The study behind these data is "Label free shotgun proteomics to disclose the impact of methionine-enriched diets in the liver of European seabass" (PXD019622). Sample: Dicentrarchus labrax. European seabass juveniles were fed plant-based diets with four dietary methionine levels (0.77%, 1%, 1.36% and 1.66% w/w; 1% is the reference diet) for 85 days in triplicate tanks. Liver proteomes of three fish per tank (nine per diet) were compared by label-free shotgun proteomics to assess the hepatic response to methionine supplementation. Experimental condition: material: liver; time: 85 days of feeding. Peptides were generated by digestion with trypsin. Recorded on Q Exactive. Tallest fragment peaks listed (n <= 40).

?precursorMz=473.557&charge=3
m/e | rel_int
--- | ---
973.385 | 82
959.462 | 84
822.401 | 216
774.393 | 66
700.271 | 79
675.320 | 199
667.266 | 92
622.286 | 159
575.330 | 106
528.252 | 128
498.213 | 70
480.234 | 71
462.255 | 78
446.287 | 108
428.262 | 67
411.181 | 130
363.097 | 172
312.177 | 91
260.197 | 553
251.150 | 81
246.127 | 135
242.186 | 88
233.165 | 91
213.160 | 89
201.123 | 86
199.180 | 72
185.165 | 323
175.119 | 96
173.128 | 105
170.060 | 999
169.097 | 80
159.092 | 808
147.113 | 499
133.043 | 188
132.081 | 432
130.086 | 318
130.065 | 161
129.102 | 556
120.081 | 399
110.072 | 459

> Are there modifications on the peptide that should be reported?
Yes. Modification entry: carbamidomethylation on C2 and carbamidomethylation on C7.

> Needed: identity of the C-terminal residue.
Lysine, K.

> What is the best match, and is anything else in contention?
1) WC(cam)LHSIC(cam)SDLK [99%]

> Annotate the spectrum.
110.072: Imm-H, 129.102: y(1)-H2O, 130.086: y(1)-NH3, 133.043: Imm-C(cam), 147.113: y(1), 159.092: Imm-W, 242.186: y(2)-H2O, 260.197: y(2), 363.097: int. C(cam)SD, 411.181: int. C(cam)LH, 462.255: y(4), 480.234: y(8)++, 498.213: int. C(cam)LHS, 622.286: y(5), 822.401: y(7), 959.462: y(8)

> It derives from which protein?
Group XIIB secretory phospholipase A2-like protein (PLA2G12B, A0A172EAM2), residues 153 to 163.